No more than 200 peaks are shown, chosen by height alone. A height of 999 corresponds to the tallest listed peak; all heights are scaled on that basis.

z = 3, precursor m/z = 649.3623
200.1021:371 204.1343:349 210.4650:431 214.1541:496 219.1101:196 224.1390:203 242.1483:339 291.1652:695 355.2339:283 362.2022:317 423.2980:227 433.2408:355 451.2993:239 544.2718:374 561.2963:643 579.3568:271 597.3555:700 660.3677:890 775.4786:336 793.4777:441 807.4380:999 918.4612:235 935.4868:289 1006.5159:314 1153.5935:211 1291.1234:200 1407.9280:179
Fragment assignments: {"204.1343": "y2 +GK", "291.1652": "y3 +S", "362.2022": "y4 +A", "433.2408": "y5 +A", "561.2963": "y6 +Q", "660.3677": "y7 +V", "807.4380": "y8 +F", "935.4868": "y9 +Q", "1006.5159": "y10 +A", "1153.5935": "y11 +F", "242.1483": "b2 +QI", "355.2339": "b3 +L", "597.3555": "b5 +IE", "793.4777": "b7 +PV", "544.2718": "y6-17", "918.4612": "y9-17", "224.1390": "b2-18", "451.2993": "b4-17", "579.3568": "b5-18", "775.4786": "b7-18", "214.1541": "a2", "200.1021": "internal AQ", "219.1101": "internal FA"}
Putative peptide: QILIEPVFAQFVQAASGK
How sure: 99%
Chemical formula: C91H144N22O25
Cleavages seen: 13 of 17
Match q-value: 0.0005
Neutral mass: 1945.065 Da

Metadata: Species listed for the study: Synechococcus sp. and Picosynechococcus sp. PCC 7002. Experimental condition: strain: PCC 7002; material: cells; medium: A+ medium, 37 °C, continuous light; treatment: biotin-phenol 2.5 mM 30 min then H2O2 10 mM 1 min (APEX2 labelling); extract: streptavidin enrichment of biotinylated proteins, on-bead trypsin digest. Enzymatic digestion was performed using trypsin. Acquisition was done on Q Exactive HF-X. Note that fragments of known charge are reported as if singly charged.